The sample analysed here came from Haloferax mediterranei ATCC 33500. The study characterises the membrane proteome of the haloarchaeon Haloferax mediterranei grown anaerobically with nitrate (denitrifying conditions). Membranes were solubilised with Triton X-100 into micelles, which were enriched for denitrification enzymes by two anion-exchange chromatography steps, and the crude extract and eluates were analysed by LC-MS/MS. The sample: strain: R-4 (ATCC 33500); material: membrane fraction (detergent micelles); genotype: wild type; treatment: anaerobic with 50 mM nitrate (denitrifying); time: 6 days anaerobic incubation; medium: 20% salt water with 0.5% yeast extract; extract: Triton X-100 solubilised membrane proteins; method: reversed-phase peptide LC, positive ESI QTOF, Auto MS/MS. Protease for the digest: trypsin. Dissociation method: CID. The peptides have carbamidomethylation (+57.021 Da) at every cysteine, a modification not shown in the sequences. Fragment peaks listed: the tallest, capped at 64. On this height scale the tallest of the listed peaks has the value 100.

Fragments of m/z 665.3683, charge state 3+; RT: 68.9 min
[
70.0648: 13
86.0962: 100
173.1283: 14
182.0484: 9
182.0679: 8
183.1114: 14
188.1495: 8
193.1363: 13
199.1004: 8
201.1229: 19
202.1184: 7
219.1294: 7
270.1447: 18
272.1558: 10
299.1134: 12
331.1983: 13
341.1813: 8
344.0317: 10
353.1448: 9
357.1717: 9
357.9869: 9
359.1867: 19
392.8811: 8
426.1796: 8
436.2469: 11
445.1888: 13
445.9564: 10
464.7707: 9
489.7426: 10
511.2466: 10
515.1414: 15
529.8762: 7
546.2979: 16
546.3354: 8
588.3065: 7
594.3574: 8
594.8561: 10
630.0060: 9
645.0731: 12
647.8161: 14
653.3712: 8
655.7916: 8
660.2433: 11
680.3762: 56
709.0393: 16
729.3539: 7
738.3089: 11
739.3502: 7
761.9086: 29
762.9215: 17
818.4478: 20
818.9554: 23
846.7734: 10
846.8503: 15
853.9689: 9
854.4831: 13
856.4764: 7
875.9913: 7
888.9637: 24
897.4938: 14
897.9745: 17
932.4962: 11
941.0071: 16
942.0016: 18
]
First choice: LSSAIYGDAK[Carbamyl]QIYPLRR
Probability: 35%
Other possibilities: something unlisted (65%)
Identified fragments:
* 594.3574 = y9^2+
* 680.3762 = y11^2+
* 761.9086 = y12^2+
* 818.4478 = y13^2+
* 853.9689 = y14^2+
* 897.4938 = y15^2+
* 941.0071 = y16^2+
* 201.1229 = b2
* 359.1867 = b4
* 464.7707 = y7-17^2+
* 888.9637 = y15-17^2+
* 932.4962 = y16-17^2+
* 183.1114 = b2-18
* 270.1447 = b3-18
* 341.1813 = b4-18
* 173.1283 = a2
* 331.1983 = a4
* 70.0648 = immonium P
* 86.0962 = immonium L/I
* 594.8561 = y9^2+ iso1
* 818.9554 = y13^2+ iso1